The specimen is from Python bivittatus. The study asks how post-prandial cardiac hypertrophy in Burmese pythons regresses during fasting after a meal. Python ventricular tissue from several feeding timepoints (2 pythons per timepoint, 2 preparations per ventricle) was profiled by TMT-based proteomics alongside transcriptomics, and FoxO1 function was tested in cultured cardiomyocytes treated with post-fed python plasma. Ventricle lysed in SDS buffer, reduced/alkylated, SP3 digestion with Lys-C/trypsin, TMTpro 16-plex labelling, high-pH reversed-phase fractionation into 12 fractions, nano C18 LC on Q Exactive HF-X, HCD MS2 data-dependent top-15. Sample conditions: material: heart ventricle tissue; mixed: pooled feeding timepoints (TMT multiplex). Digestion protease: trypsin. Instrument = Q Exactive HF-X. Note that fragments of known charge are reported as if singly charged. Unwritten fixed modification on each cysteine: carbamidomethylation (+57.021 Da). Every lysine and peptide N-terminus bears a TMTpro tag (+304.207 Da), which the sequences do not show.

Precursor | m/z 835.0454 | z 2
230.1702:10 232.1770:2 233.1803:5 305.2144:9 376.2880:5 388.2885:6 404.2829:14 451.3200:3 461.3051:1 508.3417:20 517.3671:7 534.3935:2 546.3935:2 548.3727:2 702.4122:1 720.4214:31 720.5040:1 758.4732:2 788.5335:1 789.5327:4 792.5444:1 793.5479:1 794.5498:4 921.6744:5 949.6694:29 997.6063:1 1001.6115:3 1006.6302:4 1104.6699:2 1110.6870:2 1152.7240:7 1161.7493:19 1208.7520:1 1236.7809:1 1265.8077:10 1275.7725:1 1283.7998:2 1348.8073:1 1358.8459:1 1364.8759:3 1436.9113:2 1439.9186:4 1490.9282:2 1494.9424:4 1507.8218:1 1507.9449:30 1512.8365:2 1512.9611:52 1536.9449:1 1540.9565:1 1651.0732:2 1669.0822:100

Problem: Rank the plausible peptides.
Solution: VLKPDGK
ID confidence: very strong

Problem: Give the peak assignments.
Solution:
451.3200 y1
508.3417 y2
720.4214 y4
1152.7240 y5
1265.8077 y6
404.2829 b1
517.3671 b2
949.6694 b3
1161.7493 b5
702.4122 y4-H2O
376.2880 a1
921.6744 a3
1669.0822 p
758.4732 int LKPD
305.2144 intact tag